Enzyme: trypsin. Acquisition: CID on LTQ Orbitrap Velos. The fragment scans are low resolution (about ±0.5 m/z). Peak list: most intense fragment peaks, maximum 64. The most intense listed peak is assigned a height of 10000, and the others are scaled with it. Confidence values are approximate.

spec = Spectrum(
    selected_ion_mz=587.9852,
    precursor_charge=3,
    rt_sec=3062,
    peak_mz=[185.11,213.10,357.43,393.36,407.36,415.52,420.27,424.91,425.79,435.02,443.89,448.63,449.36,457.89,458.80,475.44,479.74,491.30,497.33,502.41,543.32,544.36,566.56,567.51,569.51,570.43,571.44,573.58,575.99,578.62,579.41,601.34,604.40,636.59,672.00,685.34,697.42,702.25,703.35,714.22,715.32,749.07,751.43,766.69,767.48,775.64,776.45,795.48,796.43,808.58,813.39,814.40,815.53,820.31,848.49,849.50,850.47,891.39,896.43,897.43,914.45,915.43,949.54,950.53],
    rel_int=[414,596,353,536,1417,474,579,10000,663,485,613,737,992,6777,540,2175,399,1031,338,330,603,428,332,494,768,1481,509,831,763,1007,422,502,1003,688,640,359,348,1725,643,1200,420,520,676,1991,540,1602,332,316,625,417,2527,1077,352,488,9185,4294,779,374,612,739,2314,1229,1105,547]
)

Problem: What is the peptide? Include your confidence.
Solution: IVDSQGNVTPFIATATK 99%

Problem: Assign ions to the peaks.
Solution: 424.91: y8 2+ | 848.49: y8 | 457.89: b9 2+ | 849.50: y8 13C | 813.39: b8 | 914.45: b9 | 475.44: y9 2+ | 775.64: y15 2+ | 407.36: b8 2+ | 915.43: b9 13C | 714.22: b7 | 949.54: y9 | 814.40: b8 13C | 491.30: y5 | 604.40: y6 | 897.43: b9-NH3 | 751.43: y7 | 672.00: b13 2+ | 796.43: b8-NH3 | 896.43: b9-H2O | 543.32: b5 | 213.10: b2 | 420.27: y4 | 950.53: y9 13C | 715.32: b7 13C

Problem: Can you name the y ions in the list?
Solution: y4, y5, y6, y7, y8, y9 and y15.

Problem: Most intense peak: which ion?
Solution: The peak at m/z 424.91 belongs to y8 2+, i.e. the last 8 residues (PFIATATK), charge 2+.